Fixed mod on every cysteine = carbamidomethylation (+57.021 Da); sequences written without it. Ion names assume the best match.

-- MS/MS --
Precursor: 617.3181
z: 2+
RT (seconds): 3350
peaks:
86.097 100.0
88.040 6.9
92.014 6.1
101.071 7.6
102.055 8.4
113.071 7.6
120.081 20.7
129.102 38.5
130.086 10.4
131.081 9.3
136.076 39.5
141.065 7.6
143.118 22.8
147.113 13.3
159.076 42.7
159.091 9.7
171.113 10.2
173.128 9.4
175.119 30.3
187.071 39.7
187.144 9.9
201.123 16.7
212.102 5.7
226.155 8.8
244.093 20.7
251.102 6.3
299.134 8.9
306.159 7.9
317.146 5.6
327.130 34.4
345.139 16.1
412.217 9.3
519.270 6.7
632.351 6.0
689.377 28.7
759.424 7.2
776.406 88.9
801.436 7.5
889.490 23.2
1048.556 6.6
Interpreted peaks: immonium L/I (86.097), a1 (88.040), GL-CO internal (143.118), a2 (159.076), GL internal (171.113), IS-CO internal (173.128), y1 (175.119), b2 (187.071), IS internal (201.123), b3 (244.093), y2 (306.159), a4 (317.146), b4-H2O (327.130), b4 (345.139), y4 (519.270), y5 (632.351), y6 (689.377), y7 (776.406), y8 (889.490)
Peptide call: DAGTISGLNVMR (confidence 0.99)
Mods: none | Chemical formula: C50H88N16O18S | Monoisotopic mass: 1232.6183 Da | Precursor mass error: +2.7 ppm | Share of listed intensity explained: 68% | Cleavages seen: 9 of 11 | Source protein: Uncharacterized protein (PANT1444_LOCUS8548, A0A7S0EII7) | Observed mass: 1232.622 Da

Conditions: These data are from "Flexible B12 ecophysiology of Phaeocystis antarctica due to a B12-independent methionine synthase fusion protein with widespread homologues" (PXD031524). The sample is from Phaeocystis antarctica. The enzyme used for digestion was trypsin. Mass spectrometer used: Q Exactive.